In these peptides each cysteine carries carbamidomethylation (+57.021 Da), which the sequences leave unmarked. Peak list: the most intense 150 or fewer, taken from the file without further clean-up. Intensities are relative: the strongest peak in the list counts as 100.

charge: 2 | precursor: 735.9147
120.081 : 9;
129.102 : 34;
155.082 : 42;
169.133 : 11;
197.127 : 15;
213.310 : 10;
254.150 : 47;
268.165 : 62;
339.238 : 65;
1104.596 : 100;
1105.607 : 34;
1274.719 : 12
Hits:
1. VPGLPTAIADEFLK [tentative, 60%]
Measured neutral mass: 1469.815 Da
Fragment matches:
* 120.081 = immonium F
* 129.102 = y1-H2O
* 155.082 = int(PG)
* 169.133 = a2
* 197.127 = b2
* 254.150 = b3
* 268.165 = int(PGL)
* 1104.596 = y10
* 1105.607 = y10 isotope
* 1274.719 = y12

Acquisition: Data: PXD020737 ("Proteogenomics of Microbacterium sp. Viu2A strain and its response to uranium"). Source organism: Microbacterium sp. Conditions of this sample: strain: Viu2A. Digestion enzyme: trypsin. The measurements were made on Q Exactive HF.